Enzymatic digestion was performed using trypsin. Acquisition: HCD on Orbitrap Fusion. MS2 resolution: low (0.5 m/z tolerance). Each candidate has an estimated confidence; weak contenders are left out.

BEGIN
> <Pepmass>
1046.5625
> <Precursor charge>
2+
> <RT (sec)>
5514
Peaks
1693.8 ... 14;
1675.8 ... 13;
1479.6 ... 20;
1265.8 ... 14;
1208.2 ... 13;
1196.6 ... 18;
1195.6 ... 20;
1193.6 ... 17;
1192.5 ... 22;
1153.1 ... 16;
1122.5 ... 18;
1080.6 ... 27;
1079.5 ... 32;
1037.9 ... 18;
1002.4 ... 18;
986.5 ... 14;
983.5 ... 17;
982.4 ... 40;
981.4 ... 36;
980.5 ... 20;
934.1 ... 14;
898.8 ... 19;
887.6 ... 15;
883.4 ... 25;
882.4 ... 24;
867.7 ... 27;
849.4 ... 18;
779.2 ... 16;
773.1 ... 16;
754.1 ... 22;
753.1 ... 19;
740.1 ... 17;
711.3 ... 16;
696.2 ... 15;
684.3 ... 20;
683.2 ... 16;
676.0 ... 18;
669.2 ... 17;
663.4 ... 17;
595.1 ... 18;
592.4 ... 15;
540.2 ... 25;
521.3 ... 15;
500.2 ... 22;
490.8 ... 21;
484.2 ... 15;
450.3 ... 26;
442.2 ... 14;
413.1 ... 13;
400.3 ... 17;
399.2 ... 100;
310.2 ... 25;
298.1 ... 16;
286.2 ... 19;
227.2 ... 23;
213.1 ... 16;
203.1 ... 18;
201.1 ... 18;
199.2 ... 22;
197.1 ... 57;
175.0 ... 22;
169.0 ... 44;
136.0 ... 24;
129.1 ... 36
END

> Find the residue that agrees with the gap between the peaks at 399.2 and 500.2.
Gap of 101.0 observed, consistent with residue mass 101.0 for threonine (T).

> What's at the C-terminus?
A, alanine.

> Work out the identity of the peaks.
203.1  y(2) +LA
399.2  y(4) +PV
500.2  y(5) +T
684.3  y(7) +AL
450.3  b(4)
521.3  b(5) +A
849.4  b(9)
980.5  b(10) +M
490.8  b(10)++
1079.5  b(11) +V
540.2  b(11)++
1192.5  b(12) +L
1479.6  b(15) +SEA
1693.8  b(17) +LT
882.4  y(9)-H2O
883.4  y(9)-NH3
1675.8  b(17)-H2O
400.3  y(4) isotope
1080.6  b(11) isotope
1193.6  b(12) isotope

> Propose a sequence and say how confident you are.
ALHQAAAGEMVLSEALTPVLA
ID confidence: high
Next best: none close

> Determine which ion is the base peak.
m/z 399.2 is assigned as y(4), that is, the last 4 residues (PVLA), charge 1+.